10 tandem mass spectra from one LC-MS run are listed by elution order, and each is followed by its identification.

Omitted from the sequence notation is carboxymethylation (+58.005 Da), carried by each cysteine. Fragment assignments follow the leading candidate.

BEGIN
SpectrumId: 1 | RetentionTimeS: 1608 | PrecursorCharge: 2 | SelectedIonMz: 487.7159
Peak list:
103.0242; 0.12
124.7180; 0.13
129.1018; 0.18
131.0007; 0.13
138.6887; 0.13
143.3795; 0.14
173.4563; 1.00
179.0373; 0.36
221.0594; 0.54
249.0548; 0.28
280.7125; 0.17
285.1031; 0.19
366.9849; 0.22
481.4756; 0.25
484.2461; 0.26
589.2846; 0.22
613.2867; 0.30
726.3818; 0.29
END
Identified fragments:
  484.2461 y4
  613.2867 y5 +E
  726.3818 y6 +I
  249.0548 b2 +SC
  129.1018 y1-H2O
  221.0594 a2
Best match: SCIEAHEK (90%)
Mods: only the fixed ones
Backbone bonds with an ion: 3 of 7
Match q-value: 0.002
Order not fixed by the main ion series: S1-C2, A5-K8

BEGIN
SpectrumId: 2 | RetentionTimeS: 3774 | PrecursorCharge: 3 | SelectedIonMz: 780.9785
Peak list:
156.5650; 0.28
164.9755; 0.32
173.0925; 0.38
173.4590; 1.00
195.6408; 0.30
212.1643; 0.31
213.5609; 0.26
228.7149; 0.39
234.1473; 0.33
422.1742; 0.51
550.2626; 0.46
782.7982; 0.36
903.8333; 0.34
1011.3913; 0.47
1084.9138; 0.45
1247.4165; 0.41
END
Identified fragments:
  422.1742 y4
  550.2626 y5 +K
  903.8333 y16²⁺
  1011.3913 y18²⁺ +NT
  1084.9138 y19²⁺ +F
  173.0925 b2 +TA
Best match: TAFNTDQGSACSYEEEKGGCK (90%)
Mods: only the fixed ones
Backbone bonds with an ion: 5 of 20
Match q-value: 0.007
Order not fixed by the main ion series: T1-A2, N4-T5, D6-E16, G18-K21

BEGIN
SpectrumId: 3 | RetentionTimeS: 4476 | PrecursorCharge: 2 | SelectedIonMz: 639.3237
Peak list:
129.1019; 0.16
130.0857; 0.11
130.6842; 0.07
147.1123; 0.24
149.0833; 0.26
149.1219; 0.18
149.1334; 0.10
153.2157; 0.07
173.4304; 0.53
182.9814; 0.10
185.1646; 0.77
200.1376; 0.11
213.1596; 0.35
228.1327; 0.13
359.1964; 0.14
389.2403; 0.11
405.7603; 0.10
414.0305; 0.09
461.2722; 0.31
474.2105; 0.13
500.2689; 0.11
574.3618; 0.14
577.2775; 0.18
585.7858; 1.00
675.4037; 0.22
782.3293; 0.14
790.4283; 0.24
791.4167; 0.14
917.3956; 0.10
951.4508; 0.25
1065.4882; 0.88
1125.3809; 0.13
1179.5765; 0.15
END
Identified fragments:
  147.1123 y1 +K
  461.2722 y4 +SQV
  574.3618 y5 +I
  675.4037 y6 +T
  790.4283 y7 +D
  951.4508 y8 +C
  1065.4882 y9 +N
  213.1596 b2 +VL
  129.1019 y1-H2O
  130.0857 y1-NH3
  185.1646 a2
  200.1376 int(LN-CO)
  228.1327 int(LN)
Best match: VLNCDTISQVK (99%)
Mods: only the fixed ones
Backbone bonds with an ion: 7 of 10
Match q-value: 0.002
Order not fixed by the main ion series: V1-L2, S8-V10

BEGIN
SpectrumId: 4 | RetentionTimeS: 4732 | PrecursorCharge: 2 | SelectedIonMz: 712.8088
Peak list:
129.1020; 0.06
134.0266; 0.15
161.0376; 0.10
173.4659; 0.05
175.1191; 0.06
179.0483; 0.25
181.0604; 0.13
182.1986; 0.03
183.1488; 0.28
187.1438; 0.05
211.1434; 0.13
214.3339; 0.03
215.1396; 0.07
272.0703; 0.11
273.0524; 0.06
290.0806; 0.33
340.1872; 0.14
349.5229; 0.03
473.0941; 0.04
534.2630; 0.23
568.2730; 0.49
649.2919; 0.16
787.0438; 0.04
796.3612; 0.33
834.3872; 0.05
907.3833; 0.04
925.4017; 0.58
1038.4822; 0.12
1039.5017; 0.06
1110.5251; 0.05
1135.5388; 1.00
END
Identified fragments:
  175.1191 y1 +R
  534.2630 y5
  649.2919 y6 +D
  796.3612 y7 +F
  925.4017 y8 +E
  1038.4822 y9 +I
  1135.5388 y10 +P
  568.2730 y10²⁺
  290.0806 b2 +CQ
  907.3833 y8-H2O
  272.0703 b2-H2O
  273.0524 b2-NH3
  134.0266 a1
  183.1488 int(PI-CO)
  211.1434 int(PI)
  340.1872 int(PIE)
Best match: CQPIEFDSTGNR (99%)
Mods: only the fixed ones
Backbone bonds with an ion: 7 of 11
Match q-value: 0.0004
Order not fixed by the main ion series: C1-Q2, S8-N11

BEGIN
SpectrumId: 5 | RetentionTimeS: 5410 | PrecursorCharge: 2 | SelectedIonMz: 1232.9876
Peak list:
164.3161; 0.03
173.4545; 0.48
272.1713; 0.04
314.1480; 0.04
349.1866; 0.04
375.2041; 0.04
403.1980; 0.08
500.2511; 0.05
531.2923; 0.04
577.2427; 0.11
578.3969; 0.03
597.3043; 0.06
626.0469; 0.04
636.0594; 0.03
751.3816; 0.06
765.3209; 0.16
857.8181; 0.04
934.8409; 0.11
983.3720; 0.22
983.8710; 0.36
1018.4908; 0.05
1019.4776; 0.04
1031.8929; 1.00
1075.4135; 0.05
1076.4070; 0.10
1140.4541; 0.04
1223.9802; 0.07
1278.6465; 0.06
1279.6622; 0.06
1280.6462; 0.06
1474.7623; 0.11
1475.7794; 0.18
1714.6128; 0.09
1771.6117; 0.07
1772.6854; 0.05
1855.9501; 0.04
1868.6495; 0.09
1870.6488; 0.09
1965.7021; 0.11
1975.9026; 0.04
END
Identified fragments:
  577.2427 y5
  765.3209 y7 +ST
  1714.6128 y16
  857.8181 y16²⁺
  1771.6117 y17 +G
  1868.6495 y18 +P
  934.8409 y18²⁺
  1965.7021 y19 +P
  983.3720 y19²⁺
  1031.8929 y20²⁺ +P
  1075.4135 y21²⁺ +S
  403.1980 b4
  500.2511 b5 +P
  597.3043 b6 +P
  751.3816 b8 +PG
  375.2041 a4
  1223.9802 precursor-H2O²⁺
  349.1866 int(PPPG)
  983.8710 y19²⁺ iso1
Best match: APFSPPPGPPCCSGSSDSTPGCSR (90%)
Mods: only the fixed ones
Backbone bonds with an ion: 8 of 23
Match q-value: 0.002
Order not fixed by the main ion series: A1-F3, P9-D17, S18-T19, P20-R24

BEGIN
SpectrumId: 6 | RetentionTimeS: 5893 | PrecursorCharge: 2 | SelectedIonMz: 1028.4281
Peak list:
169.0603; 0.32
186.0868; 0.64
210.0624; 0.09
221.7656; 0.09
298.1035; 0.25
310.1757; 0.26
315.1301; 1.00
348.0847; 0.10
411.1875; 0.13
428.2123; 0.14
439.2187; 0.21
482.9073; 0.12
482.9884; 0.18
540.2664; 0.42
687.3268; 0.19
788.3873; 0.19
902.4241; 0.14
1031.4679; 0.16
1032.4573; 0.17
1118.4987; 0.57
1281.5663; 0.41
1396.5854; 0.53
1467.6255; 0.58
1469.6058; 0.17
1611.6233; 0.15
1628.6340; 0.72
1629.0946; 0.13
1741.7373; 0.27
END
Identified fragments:
  310.1757 y2 +YK
  439.2187 y3 +E
  540.2664 y4 +T
  687.3268 y5 +F
  788.3873 y6 +T
  902.4241 y7 +N
  1031.4679 y8 +E
  1118.4987 y9 +S
  1281.5663 y10 +Y
  1396.5854 y11 +D
  1467.6255 y12 +A
  1628.6340 y13 +C
  1741.7373 y14 +L
  186.0868 b2 +GQ
  315.1301 b3 +E
  428.2123 b4 +L
  1611.6233 y13-NH3
  169.0603 b2-NH3
  298.1035 b3-NH3
  411.1875 b4-NH3
  348.0847 int(CAD)
Best match: GQELCADYSENTFTEYK (99%)
Mods: only the fixed ones
Backbone bonds with an ion: 14 of 16
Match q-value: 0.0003
Order not fixed by the main ion series: G1-Q2, Y16-K17

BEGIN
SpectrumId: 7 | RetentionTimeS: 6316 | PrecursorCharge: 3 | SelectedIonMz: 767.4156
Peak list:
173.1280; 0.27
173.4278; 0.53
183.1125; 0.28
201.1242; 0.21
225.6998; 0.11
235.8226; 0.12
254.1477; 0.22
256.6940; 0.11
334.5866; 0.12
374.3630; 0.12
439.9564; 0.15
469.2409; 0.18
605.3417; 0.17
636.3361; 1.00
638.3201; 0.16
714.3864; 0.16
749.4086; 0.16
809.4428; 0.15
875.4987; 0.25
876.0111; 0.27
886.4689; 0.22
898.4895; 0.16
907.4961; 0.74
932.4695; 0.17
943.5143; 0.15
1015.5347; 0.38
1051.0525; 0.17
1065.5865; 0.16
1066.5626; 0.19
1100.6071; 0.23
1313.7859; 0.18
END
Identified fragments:
  636.3361 y5
  749.4086 y6 +I
  886.4689 y7 +H
  1100.6071 y9 +TI
  809.4428 y14²⁺
  907.4961 y16²⁺ +PV
  201.1242 b2 +VT
  875.4987 y16-CH4SO²⁺
  898.4895 y16-H2O²⁺
  183.1125 b2-H2O
  254.1477 b3-H2O
  469.2409 b6-H2O
  173.1280 a2
Best match: VTAGSAPVSM(ox)ALVTIHIPQYTK (90%)
Mods: oxidation on M10
Backbone bonds with an ion: 7 of 21
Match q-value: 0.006
Order not fixed by the main ion series: V1-T2, A3-A6, P7-V8, S9-V13, T14-I15, P18-K22

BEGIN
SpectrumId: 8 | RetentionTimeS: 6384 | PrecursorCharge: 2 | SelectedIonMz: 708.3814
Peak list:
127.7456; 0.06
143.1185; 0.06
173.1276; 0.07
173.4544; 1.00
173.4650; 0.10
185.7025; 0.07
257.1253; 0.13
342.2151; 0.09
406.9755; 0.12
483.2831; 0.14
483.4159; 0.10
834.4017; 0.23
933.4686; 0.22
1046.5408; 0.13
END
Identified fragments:
  834.4017 y7
  933.4686 y8 +V
  1046.5408 y9 +L
  257.1253 b3 +AAN
  483.2831 b5 +IL
Best match: AANILVGENLICK (90%)
Mods: only the fixed ones
Backbone bonds with an ion: 4 of 12
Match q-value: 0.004
Order not fixed by the main ion series: A1-N3, G7-K13

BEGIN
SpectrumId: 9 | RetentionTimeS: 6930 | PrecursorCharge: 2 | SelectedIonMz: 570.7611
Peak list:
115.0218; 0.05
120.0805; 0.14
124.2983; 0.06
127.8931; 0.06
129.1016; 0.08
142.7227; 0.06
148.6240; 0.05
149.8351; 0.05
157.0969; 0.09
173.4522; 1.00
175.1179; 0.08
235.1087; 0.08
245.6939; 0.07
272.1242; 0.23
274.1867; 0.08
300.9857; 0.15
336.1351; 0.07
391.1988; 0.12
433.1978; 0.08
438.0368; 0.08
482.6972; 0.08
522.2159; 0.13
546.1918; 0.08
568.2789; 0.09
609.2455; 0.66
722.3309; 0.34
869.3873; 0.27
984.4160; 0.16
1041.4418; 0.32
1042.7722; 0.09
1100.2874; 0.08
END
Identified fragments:
  175.1179 y1 +R
  336.1351 y2 +C
  522.2159 y3 +W
  609.2455 y4 +S
  722.3309 y5 +L
  869.3873 y6 +F
  984.4160 y7 +D
  1041.4418 y8 +G
  157.0969 b2 +VG
  272.1242 b3 +D
  129.1016 a2
  120.0805 imm F
Best match: VGDFLSWCR (99%)
Mods: only the fixed ones
Backbone bonds with an ion: 8 of 8
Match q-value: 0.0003
Order not fixed by the main ion series: none

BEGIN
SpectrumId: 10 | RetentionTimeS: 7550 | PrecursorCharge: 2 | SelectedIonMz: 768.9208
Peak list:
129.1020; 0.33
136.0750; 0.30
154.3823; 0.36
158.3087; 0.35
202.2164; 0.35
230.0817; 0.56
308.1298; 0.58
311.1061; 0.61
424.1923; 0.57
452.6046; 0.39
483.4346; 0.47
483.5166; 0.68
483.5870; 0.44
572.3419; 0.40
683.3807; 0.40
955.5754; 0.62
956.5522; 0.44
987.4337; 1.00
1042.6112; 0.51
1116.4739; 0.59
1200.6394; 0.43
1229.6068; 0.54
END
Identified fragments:
  955.5754 y9
  1042.6112 y10 +S
  311.1061 b2 +YM(ox)
  424.1923 b3 +L
  129.1020 y1-H2O
  136.0750 imm Y
Best match: YM(ox)LASPDVASILLK (90%)
Mods: oxidation on M2
Backbone bonds with an ion: 4 of 13
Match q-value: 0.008
Order not fixed by the main ion series: Y1-M2, P6-K14

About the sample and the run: Source organism: Mus musculus. Protein digestion was performed with trypsin. The instrument was Orbitrap Fusion.